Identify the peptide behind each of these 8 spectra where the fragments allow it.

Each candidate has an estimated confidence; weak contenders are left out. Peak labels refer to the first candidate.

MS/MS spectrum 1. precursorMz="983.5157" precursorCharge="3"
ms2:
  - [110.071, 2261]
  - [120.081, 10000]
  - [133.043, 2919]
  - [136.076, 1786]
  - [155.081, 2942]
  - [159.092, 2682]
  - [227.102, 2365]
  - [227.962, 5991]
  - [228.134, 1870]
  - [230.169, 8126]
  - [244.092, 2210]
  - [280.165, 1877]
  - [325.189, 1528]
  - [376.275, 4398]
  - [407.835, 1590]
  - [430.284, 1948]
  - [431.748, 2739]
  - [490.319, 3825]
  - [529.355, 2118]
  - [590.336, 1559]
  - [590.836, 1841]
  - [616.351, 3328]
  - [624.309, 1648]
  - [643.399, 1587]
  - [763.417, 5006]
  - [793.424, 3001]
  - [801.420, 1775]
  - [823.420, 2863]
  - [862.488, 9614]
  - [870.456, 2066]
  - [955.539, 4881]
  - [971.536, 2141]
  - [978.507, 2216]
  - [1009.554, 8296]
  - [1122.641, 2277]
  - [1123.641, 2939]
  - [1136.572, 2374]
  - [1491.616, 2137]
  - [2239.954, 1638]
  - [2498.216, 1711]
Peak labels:
| m/z | ion |
|---|---|
| 376.275 | y1 +K(+229.16) |
| 490.319 | y2 +N |
| 793.424 | y5 +SSE |
| 978.507 | y7 +GQ |
| 1136.572 | y9 +SA |
| 616.351 | b4 |
| 763.417 | b5 +F |
| 862.488 | b6 +V |
| 1009.554 | b7 +F |
| 1122.641 | b8 +L |
| 244.092 | int EN |
| 120.081 | F immonium |
| 133.043 | C(cam) immonium |
| 230.169 | cleaved tag |
| 1123.641 | b8 isotope |
Best hit: (+229.16)-ALSDFVFLGSC(+57.02)SLLASAGQSSENK(+229.16) selected as M+2
Conf.: probable, 90%
Bond coverage: 10 of 23 | Protein: Uncharacterized protein DmX (Rbcn-3A, Q24593) | Taxon: Drosophila melanogaster | Measured neutral mass: 2947.525 Da (M+2 peak)

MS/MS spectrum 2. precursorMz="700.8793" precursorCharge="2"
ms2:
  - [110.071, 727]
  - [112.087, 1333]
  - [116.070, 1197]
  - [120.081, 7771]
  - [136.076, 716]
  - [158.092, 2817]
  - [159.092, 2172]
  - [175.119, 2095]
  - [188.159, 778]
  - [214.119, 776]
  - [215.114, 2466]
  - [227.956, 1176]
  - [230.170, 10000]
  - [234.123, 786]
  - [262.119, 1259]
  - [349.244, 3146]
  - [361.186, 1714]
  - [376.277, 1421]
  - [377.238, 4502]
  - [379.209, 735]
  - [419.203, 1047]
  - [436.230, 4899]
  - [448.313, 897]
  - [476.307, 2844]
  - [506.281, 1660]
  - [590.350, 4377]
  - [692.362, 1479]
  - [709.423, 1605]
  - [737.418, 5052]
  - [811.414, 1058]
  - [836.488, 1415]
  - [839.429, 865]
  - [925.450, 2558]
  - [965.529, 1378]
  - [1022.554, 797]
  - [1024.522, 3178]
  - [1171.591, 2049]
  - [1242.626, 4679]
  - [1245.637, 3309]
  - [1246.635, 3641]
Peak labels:
| m/z | ion |
|---|---|
| 175.119 | y1 +R |
| 379.209 | y3 +FG |
| 436.230 | y4 +G |
| 811.414 | y7 +FVQ(+0.98) |
| 925.450 | y8 +N |
| 1024.522 | y9 +V |
| 377.238 | b1 +(+229.16)-F |
| 476.307 | b2 +V |
| 590.350 | b3 +N |
| 737.418 | b4 +F |
| 836.488 | b5 +V |
| 965.529 | b6 +Q(+0.98) |
| 1022.554 | b7 +G |
| 158.092 | y1-NH3 |
| 215.114 | y2-NH3 |
| 419.203 | y4-NH3 |
| 349.244 | a1 |
| 448.313 | a2 |
| 709.423 | a4 |
| 692.362 | prec-NH3++ |
| 214.119 | int VN |
| 234.123 | int NF-CO |
| 262.119 | int NF |
| 361.186 | int VNF |
| 112.087 | R-NH3 immonium |
| 120.081 | F immonium |
| 230.170 | cleaved tag |
Best hit: (+229.16)-FVNFVQ(+0.98)GFGR
Conf.: confident, 99%
Bond coverage: 8 of 9 | Protein: RH08962p (RpS30, Q7JYY0) | Taxon: Drosophila melanogaster | Measured neutral mass: 1399.744 Da

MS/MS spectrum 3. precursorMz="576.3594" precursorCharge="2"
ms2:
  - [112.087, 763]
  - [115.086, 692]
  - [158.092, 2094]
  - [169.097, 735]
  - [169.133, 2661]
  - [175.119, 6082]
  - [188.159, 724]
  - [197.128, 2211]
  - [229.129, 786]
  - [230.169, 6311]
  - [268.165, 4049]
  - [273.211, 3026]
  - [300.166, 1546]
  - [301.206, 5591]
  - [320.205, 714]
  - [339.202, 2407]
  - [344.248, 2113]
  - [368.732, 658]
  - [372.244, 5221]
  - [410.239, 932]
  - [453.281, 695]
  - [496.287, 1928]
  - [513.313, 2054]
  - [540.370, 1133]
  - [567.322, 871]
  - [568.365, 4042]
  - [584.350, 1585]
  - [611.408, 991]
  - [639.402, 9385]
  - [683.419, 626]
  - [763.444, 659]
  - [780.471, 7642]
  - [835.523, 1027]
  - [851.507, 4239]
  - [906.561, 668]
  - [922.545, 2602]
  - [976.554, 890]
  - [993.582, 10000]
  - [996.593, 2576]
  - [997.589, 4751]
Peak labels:
| m/z | ion |
|---|---|
| 175.119 | y1 +R |
| 513.313 | y5 |
| 584.350 | y6 +A |
| 683.419 | y7 +V |
| 780.471 | y8 +P |
| 851.507 | y9 +A |
| 301.206 | b1 +(+229.16)-A |
| 372.244 | b2 +A |
| 568.365 | b4 +PV |
| 639.402 | b5 +A |
| 835.523 | b7 +PV |
| 906.561 | b8 +A |
| 158.092 | y1-NH3 |
| 229.129 | y2-NH3 |
| 300.166 | y3-NH3 |
| 496.287 | y5-NH3 |
| 567.322 | y6-NH3 |
| 763.444 | y8-NH3 |
| 273.211 | a1 |
| 344.248 | a2 |
| 540.370 | a4 |
| 611.408 | a5 |
| 169.097 | int AP |
| 169.133 | int PV-CO |
| 197.128 | int PV |
| 268.165 | int APV |
| 339.202 | int APVA |
| 112.087 | R-NH3 immonium |
| 230.169 | cleaved tag |
Best hit: (+229.16)-AAPVAPVAAR
Conf.: confident, 99%
Bond coverage: 8 of 9 | Protein: Cuticular protein 64Ad (Cpr64Ad, Q9VZF9) | Taxon: Drosophila melanogaster | Measured neutral mass: 1150.704 Da | Termini: one end was not made by the enzyme

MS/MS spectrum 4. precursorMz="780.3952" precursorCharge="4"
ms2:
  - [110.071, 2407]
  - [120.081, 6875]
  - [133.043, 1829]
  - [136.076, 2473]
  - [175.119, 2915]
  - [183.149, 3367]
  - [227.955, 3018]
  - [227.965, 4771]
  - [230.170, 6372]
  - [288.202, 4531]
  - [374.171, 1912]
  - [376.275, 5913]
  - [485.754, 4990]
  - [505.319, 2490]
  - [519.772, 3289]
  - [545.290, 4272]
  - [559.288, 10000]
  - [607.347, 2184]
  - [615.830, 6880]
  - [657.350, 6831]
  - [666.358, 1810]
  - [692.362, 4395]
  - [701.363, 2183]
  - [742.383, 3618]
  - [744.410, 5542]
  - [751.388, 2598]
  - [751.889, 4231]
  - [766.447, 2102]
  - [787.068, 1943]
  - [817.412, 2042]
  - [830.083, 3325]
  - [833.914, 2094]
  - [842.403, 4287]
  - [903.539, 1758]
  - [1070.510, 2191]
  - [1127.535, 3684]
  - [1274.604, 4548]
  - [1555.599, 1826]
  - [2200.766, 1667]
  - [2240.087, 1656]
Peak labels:
| m/z | ion |
|---|---|
| 175.119 | y1 +R |
| 842.403 | y6 |
| 1070.510 | y8 +ID |
| 1127.535 | y9 +G |
| 1274.604 | y10 +F |
| 607.347 | b3 +(+229.16)-MVF |
| 744.410 | b4 +H |
| 485.754 | b6++ +PE |
| 559.288 | b7++ +F |
| 615.830 | b8++ +L |
| 666.358 | b9++ +T |
| 817.412 | b12++ +STN |
| 657.350 | b9-H2O++ |
| 751.388 | b11-H2O++ |
| 374.171 | int PEF |
| 110.071 | H immonium |
| 120.081 | F immonium |
| 136.076 | Y immonium |
| 230.170 | cleaved tag |
| 751.889 | b11-H2O++ isotope |
Best hit: (+229.16)-MVFHPEFLTSTNPLFGIDYEEFVR selected as M+1
Conf.: confident, 99%
Bond coverage: 12 of 23 | Protein: Glycogen [starch] synthase (Glys, Q9VFC8) | Taxon: Drosophila melanogaster | Measured neutral mass: 3117.552 Da (M+1 peak)

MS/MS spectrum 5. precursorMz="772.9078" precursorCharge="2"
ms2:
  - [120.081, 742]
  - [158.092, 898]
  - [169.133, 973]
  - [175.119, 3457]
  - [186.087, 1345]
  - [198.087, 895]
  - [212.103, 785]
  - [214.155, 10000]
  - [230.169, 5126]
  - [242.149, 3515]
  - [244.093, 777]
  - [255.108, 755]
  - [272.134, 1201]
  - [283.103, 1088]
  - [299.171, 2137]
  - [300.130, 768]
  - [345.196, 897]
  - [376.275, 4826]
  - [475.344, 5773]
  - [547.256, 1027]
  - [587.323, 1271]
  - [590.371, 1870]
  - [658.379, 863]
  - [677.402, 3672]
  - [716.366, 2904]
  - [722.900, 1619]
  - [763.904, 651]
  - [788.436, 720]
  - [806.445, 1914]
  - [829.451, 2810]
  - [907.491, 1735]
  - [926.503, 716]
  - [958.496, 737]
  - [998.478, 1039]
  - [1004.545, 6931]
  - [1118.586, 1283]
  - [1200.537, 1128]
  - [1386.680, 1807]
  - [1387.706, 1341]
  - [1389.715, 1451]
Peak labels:
| m/z | ion |
|---|---|
| 175.119 | y1 +R |
| 829.451 | y8 |
| 958.496 | y9 +E |
| 587.323 | b2 +(+229.16)-EK(+100.02) |
| 716.366 | b3 +E |
| 926.503 | b5 +PI |
| 158.092 | y1-NH3 |
| 272.134 | y2-NH3 |
| 763.904 | prec-H2O++ |
| 230.169 | cleaved tag |
Best hit: (+229.16)-EK(+100.02)EPIAASTNR
Conf.: possible, 40%
Next best: another sequence or form [possible, 60%]
Measured neutral mass: 1543.801 Da

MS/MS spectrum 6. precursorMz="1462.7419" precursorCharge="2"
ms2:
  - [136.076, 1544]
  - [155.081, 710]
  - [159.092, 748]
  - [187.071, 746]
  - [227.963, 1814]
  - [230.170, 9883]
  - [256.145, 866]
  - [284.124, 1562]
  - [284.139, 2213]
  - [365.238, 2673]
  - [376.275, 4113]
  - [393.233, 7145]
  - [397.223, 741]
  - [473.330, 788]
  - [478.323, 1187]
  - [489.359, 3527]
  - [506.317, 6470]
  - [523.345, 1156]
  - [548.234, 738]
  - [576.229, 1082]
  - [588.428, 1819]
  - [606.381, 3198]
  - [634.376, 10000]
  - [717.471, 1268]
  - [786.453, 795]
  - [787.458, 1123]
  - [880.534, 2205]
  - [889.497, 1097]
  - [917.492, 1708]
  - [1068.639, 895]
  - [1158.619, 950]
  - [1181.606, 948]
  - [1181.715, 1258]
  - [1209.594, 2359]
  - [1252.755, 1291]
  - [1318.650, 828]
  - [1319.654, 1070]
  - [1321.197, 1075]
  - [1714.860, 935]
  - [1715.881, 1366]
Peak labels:
| m/z | ion |
|---|---|
| 376.275 | y1 +K(+229.16) |
| 489.359 | y2 +L |
| 588.428 | y3 +V |
| 717.471 | y4 +E |
| 880.534 | y5 +Y |
| 1158.619 | y7 +YD |
| 1318.650 | y8 +C(+57.02) |
| 1714.860 | y11 +PWL |
| 393.233 | b1 +(+229.16)-Y |
| 506.317 | b2 +L |
| 634.376 | b3 +Q |
| 917.492 | b6 +PGE |
| 1209.594 | b8 +YE |
| 365.238 | a1 |
| 478.323 | a2 |
| 606.381 | a3 |
| 889.497 | a6 |
| 1181.606 | a8 |
| 155.081 | int PG |
| 187.071 | int GE |
| 256.145 | int PW-CO |
| 284.124 | int PGE |
| 284.139 | int PW |
| 397.223 | int PWL |
| 576.229 | int PGEYE |
| 136.076 | Y immonium |
| 159.092 | W immonium |
| 230.170 | cleaved tag |
| 1319.654 | y8 isotope |
Best hit: (+229.16)-YLQPGEYEPWLC(+57.02)YDYEVLK(+229.16) selected as M+1
Conf.: confident, 99%
Bond coverage: 12 of 18 | Protein: type I protein arginine methyltransferase (Art3, Q9VFB3) | Taxon: Drosophila melanogaster | Measured neutral mass: 2923.469 Da (M+1 peak)

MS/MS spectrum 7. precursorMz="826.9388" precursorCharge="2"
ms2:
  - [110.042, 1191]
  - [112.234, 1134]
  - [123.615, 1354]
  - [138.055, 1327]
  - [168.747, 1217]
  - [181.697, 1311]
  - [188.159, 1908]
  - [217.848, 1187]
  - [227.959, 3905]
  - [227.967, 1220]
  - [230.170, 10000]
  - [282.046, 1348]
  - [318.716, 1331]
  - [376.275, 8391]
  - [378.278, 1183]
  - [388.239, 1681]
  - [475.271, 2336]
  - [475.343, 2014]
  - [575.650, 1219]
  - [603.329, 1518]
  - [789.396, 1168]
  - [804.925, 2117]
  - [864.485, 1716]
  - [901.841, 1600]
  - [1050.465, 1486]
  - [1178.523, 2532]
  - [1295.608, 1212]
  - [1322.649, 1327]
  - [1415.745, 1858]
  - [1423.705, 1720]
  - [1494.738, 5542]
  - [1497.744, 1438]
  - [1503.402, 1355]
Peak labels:
| m/z | ion |
|---|---|
| 376.275 | y1 +K(+229.16) |
| 475.343 | y2 +V |
| 864.485 | y5 +C(+57.02)TQ |
| 1322.649 | y10 |
| 388.239 | b2 +(+229.16)-TG |
| 475.271 | b3 +S |
| 603.329 | b4 +Q |
| 789.396 | b6 +GQ(+0.98) |
| 1050.465 | b8 +C(+57.02)T |
| 1178.523 | b9 +Q |
| 230.170 | cleaved tag |
Best hit: (+229.16)-TGSQGQ(+0.98)C(+57.02)TQVK(+229.16)
Conf.: probable, 95%
Bond coverage: 8 of 10 | Protein: Small ribosomal subunit protein eS28 (RpS28b, Q9W334) | Taxon: Drosophila melanogaster | Measured neutral mass: 1651.863 Da

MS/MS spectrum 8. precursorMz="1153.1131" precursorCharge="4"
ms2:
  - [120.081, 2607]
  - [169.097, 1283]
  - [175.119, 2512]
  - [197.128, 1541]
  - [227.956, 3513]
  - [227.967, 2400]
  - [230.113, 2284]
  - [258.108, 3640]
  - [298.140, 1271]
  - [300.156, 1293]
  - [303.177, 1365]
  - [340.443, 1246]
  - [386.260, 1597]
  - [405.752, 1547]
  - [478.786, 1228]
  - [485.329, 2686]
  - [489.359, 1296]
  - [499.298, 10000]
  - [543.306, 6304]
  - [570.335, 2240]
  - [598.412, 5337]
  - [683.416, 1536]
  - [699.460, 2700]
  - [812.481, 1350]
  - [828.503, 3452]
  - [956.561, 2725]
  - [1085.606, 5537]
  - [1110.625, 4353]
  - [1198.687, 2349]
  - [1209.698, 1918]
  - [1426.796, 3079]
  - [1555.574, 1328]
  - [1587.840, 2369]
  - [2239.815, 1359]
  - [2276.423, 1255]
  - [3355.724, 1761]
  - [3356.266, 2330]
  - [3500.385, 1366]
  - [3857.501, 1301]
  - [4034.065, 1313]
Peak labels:
| m/z | ion |
|---|---|
| 175.119 | y1 +R |
| 303.177 | y2 +Q |
| 499.298 | y4 +PV |
| 570.335 | y5 +A |
| 683.416 | y6 +L |
| 1110.625 | y10 |
| 1209.698 | y11 +V |
| 1587.840 | y14 +SYQ |
| 386.260 | b2 +(+229.16)-GV |
| 485.329 | b3 +V |
| 598.412 | b4 +I |
| 699.460 | b5 +T |
| 828.503 | b6 +E |
| 956.561 | b7 +Q |
| 1085.606 | b8 +E |
| 1198.687 | b9 +L |
| 1426.796 | b11 +LD |
| 169.097 | int AP |
| 197.128 | int PV |
| 230.113 | int QT |
| 258.108 | int EQ |
| 300.156 | int GLE |
| 120.081 | F immonium |
Best hit: (+229.16)-GVVITEQELLDFISQDTSFQTQLAQSYQVGLEQLAPVQR selected as M+1
Conf.: probable, 85%
Next best: another sequence or form [unlikely, 15%]
Bond coverage: 17 of 38 | Protein: Tiggrin (Tig, Q9VMD9) | Taxon: Drosophila melanogaster | Measured neutral mass: 4608.423 Da (M+1 peak)

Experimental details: The specimen is from Drosophila melanogaster. Experimental condition: material: embryos; time: 18-24 h after egg laying; extract: anti-HA immunoprecipitation; mixed conditions: BRWD3-HA IP and Oregon-R control IP, 3 replicates each. Peptides were produced with trypsin as the protease. Instrument used: Orbitrap Fusion. Fragmentation used: HCD.